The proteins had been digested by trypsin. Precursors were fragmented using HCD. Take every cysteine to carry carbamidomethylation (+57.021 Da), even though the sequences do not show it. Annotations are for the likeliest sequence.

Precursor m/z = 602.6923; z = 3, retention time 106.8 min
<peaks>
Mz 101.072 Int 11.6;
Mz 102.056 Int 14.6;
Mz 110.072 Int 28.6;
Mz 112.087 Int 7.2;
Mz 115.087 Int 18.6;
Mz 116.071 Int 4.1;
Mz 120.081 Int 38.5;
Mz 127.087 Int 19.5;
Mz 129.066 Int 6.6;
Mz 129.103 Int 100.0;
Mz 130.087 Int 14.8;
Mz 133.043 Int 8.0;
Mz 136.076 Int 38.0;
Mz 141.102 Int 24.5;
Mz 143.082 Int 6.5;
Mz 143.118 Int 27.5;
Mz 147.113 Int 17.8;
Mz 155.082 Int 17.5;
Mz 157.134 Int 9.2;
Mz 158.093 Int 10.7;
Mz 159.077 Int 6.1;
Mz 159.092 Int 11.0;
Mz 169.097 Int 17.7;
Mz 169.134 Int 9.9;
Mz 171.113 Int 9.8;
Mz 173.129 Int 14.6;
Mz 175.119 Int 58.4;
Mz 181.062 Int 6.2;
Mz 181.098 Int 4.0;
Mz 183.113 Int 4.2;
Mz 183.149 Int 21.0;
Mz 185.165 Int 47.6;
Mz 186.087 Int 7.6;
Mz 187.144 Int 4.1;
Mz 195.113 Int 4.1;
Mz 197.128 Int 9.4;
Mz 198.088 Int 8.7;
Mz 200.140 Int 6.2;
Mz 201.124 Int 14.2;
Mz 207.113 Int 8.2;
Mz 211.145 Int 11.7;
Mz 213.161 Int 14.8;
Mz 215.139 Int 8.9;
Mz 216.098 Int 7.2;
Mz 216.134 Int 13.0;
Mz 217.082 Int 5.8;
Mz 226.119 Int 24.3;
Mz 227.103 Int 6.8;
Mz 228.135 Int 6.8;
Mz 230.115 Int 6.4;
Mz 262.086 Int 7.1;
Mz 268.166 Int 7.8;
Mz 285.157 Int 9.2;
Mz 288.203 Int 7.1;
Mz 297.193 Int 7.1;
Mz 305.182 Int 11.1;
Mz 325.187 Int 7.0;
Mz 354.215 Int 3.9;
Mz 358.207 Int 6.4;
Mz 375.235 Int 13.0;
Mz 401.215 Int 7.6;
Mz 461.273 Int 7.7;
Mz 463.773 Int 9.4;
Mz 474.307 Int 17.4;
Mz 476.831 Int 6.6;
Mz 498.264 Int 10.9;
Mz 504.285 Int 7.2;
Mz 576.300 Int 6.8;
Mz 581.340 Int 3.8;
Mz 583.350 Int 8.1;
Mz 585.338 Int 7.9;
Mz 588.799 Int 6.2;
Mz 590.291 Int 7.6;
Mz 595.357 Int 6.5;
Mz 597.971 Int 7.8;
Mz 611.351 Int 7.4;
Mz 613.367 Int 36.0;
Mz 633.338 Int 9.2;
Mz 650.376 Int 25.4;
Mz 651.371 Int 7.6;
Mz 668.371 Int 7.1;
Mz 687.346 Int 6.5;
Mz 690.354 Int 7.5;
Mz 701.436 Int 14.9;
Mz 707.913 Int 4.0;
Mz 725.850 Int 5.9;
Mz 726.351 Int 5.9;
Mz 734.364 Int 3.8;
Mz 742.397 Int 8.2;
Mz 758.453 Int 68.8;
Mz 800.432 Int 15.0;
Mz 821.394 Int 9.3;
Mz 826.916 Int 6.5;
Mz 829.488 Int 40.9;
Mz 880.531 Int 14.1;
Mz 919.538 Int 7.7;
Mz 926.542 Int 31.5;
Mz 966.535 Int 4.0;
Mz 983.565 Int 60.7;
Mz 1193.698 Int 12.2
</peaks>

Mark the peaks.
y7 = 758.453, y10 = 983.565, y1 = 175.119, a2 = 185.165, y8 = 829.488, b6 = 613.367, y9 = 926.542, int. GPA = 226.119, y4 = 474.307, y6 = 701.436, b2 = 213.161, b9 = 880.531, y3 = 375.235, y12 = 1193.698, imm. Q = 101.072, y1-NH3 = 158.093, y9++ = 463.773, int. GVQ = 285.157, y5-NH3 = 585.338, int. PLG = 268.166, int. SKGQ = 401.215, imm. R-NH3 = 112.087, y2 = 288.203, int. PAGV = 325.187, int. AGV = 228.135, b6-H2O = 595.357, y3-NH3 = 358.207, y10-NH3 = 966.535, b15-NH3++ = 707.913

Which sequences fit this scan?
VLSKGQPLGPAGVQVSLR, 99%

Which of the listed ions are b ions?
b2, b6 and b9.

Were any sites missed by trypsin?
Uncut after K4; total 1.